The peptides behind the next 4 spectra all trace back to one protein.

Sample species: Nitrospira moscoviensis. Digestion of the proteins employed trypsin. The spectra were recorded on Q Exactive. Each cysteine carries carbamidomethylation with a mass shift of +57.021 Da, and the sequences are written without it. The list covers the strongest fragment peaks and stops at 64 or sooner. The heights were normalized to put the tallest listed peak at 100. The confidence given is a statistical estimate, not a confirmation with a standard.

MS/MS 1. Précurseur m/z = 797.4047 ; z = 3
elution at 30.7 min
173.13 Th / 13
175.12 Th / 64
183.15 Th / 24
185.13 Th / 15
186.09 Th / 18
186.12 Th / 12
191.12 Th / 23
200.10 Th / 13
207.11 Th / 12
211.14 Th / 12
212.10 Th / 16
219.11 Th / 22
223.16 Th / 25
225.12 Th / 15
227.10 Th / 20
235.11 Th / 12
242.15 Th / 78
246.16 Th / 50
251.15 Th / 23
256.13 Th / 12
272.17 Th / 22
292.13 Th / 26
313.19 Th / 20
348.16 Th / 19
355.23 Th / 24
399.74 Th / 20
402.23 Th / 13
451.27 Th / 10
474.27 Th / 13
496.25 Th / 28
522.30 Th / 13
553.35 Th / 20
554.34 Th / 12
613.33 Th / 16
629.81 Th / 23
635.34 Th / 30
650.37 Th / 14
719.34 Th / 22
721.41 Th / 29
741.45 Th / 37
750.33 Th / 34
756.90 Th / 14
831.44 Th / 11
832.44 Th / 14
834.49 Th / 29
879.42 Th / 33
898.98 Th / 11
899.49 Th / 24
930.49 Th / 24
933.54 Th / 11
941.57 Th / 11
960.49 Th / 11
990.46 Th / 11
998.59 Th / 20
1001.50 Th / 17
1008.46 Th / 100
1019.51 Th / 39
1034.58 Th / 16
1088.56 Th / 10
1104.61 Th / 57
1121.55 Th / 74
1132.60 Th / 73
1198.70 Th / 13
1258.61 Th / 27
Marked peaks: [(175.12, "y1"), (246.16, "y2"), (474.27, "y4"), (879.42, "y7"), (1008.46, "y8"), (1121.55, "y9"), (1258.61, "y10"), (629.81, "y10^2+"), (613.33, "b5"), (831.44, "b7"), (1019.51, "b9"), (1132.60, "b10"), (635.34, "b11^2+"), (990.46, "y8-H2O"), (1001.50, "b9-H2O"), (1104.61, "a10"), (451.27, "internal-SIHI")]
Peptide matches: {"LVREDAFTSIHIEEFEVEAR": "99%"}

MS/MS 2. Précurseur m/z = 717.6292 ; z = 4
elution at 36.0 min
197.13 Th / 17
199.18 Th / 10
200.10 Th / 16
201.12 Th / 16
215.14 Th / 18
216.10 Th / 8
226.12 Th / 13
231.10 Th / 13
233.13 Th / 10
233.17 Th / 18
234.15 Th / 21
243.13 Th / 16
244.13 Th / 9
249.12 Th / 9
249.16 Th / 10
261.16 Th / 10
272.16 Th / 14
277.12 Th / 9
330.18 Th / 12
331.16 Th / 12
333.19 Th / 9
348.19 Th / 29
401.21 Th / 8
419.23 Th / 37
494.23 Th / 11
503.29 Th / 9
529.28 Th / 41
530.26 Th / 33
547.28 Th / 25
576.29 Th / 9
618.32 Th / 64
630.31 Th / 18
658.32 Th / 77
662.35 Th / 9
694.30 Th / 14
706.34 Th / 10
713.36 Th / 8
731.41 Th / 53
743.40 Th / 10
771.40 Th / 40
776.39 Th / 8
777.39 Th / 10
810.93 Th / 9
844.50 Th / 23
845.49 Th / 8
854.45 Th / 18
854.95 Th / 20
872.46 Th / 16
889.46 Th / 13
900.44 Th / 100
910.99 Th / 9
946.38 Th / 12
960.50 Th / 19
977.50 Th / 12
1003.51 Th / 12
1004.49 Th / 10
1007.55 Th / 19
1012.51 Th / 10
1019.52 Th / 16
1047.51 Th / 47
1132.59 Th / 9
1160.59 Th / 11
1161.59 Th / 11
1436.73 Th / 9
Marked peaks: [(234.15, "y2"), (348.19, "y3"), (419.23, "y4"), (547.28, "y5"), (618.32, "y6"), (731.41, "y7"), (844.50, "y8"), (1007.55, "y9"), (1436.73, "y13"), (810.93, "y15^2+"), (854.45, "y16^2+"), (910.99, "y17^2+"), (529.28, "b5"), (658.32, "b6"), (771.40, "b7"), (900.44, "b8"), (1047.51, "b9"), (1160.59, "b10"), (330.18, "y3-H2O"), (331.16, "y3-NH3"), (401.21, "y4-H2O"), (530.26, "y5-NH3"), (1161.59, "y21-NH3^2+"), (743.40, "a7"), (1019.52, "a9"), (713.36, "precursor-NH3^4+"), (200.10, "internal-AQ"), (201.12, "internal-VT"), (215.14, "internal-EI-CO"), (233.17, "internal-FL-CO"), (243.13, "internal-EI"), (244.13, "internal-DK"), (249.12, "internal-EF-CO"), (261.16, "internal-FL"), (272.16, "internal-LSA"), (277.12, "internal-EF"), (854.95, "y16^2+ isotope")]
Peptide matches: {"GRVTDEIEFLSAIEGDKYIIAQANSK": "99%"}

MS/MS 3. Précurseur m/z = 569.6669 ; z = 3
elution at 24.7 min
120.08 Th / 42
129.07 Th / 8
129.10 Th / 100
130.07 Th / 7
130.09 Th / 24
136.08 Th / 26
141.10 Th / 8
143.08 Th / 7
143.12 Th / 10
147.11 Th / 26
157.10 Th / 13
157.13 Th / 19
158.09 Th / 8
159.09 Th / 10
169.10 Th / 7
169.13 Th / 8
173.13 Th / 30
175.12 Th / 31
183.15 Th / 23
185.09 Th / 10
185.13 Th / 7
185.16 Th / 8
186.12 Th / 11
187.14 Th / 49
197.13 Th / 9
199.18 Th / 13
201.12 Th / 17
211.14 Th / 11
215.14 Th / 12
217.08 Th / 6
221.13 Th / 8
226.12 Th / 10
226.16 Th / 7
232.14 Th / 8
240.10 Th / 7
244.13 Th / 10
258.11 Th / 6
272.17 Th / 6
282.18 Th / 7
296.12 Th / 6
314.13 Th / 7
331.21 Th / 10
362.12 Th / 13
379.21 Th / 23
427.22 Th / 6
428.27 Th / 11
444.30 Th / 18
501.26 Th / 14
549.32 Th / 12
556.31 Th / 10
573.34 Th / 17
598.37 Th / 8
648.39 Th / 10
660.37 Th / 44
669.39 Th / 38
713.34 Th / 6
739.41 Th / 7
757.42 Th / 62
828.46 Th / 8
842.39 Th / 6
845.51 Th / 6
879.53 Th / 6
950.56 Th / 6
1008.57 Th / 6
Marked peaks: [(175.12, "y1"), (232.14, "y2"), (331.21, "y3"), (444.30, "y4"), (573.34, "y5"), (660.37, "y6"), (757.42, "y7"), (379.21, "y7^2+"), (828.46, "y8"), (143.08, "b2"), (556.31, "b6"), (669.39, "b7"), (879.53, "b9"), (950.56, "b10"), (158.09, "y1-NH3"), (739.41, "y7-H2O"), (282.18, "internal-PLA"), (296.12, "internal-PSE-H2O"), (314.13, "internal-PSE"), (427.22, "internal-PSEL")]
Peptide matches: {"AAGVKEIPLAPSELVGR": "99%"}

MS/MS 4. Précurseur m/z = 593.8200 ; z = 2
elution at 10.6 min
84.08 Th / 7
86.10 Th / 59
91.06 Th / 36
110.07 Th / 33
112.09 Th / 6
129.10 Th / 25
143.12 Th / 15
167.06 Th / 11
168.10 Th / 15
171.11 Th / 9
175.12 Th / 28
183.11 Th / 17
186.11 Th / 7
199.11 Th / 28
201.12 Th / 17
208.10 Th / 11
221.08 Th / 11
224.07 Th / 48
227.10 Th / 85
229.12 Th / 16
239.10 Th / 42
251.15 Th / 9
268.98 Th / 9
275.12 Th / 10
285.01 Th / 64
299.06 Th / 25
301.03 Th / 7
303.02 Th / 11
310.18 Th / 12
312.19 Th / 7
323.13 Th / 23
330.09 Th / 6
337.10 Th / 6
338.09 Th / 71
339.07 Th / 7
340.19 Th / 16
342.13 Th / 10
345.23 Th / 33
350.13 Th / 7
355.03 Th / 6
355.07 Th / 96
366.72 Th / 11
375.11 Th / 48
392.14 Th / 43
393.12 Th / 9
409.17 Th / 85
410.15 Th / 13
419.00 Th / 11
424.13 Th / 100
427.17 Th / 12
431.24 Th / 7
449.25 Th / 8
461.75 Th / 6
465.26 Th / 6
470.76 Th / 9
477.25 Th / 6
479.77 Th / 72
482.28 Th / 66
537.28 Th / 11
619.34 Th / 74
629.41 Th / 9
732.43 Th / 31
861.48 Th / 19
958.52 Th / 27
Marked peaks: [(175.12, "y1"), (345.23, "y3"), (482.28, "y4"), (619.34, "y5"), (310.18, "y5^2+"), (732.43, "y6"), (366.72, "y6^2+"), (861.48, "y7"), (431.24, "y7^2+"), (958.52, "y8"), (479.77, "y8^2+"), (537.28, "y9^2+"), (229.12, "b2"), (465.26, "y4-NH3"), (470.76, "y8-H2O^2+"), (201.12, "a2"), (340.19, "internal-PEI"), (342.13, "internal-DPE"), (477.25, "internal-PEIH"), (86.10, "imm(L/I)"), (110.07, "imm(H)"), (112.09, "imm(R-NH3)")]
Peptide matches: {"LDPEIHHGLR": "99%"}

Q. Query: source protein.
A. DNA-directed RNA polymerase subunit beta (rpoB, A0A0K2GAJ6).

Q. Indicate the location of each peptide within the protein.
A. LDPEIHHGLR (247-256), AAGVKEIPLAPSELVGR (287-303), GRVTDEIEFLSAIEGDKYIIAQANSK (604-629), LVREDAFTSIHIEEFEVEAR (830-849).

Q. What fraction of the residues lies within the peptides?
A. Coverage by residue: 73 of 1318 (6%).